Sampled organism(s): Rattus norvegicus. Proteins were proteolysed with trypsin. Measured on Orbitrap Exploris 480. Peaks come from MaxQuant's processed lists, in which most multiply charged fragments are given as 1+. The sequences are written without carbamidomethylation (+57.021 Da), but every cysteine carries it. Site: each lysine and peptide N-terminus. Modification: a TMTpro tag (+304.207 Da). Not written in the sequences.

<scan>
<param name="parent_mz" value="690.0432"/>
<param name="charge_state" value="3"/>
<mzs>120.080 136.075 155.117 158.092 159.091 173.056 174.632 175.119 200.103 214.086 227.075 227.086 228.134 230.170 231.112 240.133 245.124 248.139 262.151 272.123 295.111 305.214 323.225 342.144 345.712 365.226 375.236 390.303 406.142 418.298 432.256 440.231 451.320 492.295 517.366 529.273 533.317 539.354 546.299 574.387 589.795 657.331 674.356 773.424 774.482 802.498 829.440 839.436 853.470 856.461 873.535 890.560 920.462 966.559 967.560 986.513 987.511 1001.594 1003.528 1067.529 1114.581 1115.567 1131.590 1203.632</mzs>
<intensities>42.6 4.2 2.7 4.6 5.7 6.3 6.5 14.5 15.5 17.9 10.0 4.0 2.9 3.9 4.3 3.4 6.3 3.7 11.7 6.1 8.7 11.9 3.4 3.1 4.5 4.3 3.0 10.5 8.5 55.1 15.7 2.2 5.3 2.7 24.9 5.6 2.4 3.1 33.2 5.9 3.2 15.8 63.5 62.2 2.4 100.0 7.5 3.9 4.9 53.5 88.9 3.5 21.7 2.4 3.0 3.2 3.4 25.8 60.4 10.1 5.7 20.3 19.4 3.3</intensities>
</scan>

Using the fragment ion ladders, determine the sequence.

The precursor at m/z 690.0432 with charge 3+ has a neutral mass of 2067.108 Da.

Reading the y ions from the C-terminus, with water plus a proton (19.018) as the start:
y1 175.119: +156.101 = R
y2 262.151: +87.032 = S
y3 375.236: +113.085 = L/I
y4 432.256: +57.020 = G
y5 546.299: +114.043 = N
y6 674.356: +128.057 = Q
y7 773.424: +99.068 = V
y8 920.462: +147.038 = M(+15.99)
y9 1067.529: +147.067 = F
Mass difference, last y ion to MH+: 1000.59 = an open gap

Start at 1.007 (a proton) and follow the b series from the N-terminus:
b1 418.298: +417.291 = L/I with the terminal +304.21
b2 517.366: +99.068 = V
b3 574.387: +57.021 = G
b5 802.498: +228.111 = tentatively D + L/I, or E + V, or M + P, order unknown
b6 873.535: +71.037 = A
b7 1001.594: +128.059 = Q

Reading, N- to C-terminus: LVG{228.111}AQFM[Oxidation]VQNGLSR (unresolved stretches are given as masses). Mass does not tell L from I, so L stands for either.

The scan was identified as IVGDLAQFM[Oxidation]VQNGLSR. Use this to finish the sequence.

- DL: calculated 228.111, observed 228.111
Calculated mass 2067.111 Da; observed 2067.108 Da.

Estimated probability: 0.99
Assigned peaks: 802.50 = b5; 873.54 = b6; 674.36 = y6; 773.42 = y7; 1003.53 = y9-64; 418.30 = b1; 856.46 = y8-64; 120.08 = immonium F; 546.30 = y5; 1001.59 = b7; 517.37 = b2; 920.46 = y8; 1131.59 = y10-64; 657.33 = y6-17; 432.26 = y4; 200.10 = int(AQ); 175.12 = y1; 305.21 = whole tag; 262.15 = y2; 390.30 = a1; 1067.53 = y9; 295.11 = int(FM[Oxidation]); 245.12 = y2-17; 173.06 = int(GD); 272.12 = int(VGD); 574.39 = b3; 529.27 = y5-17; 158.09 = y1-17; 375.24 = y3; 228.13 = int(VQ)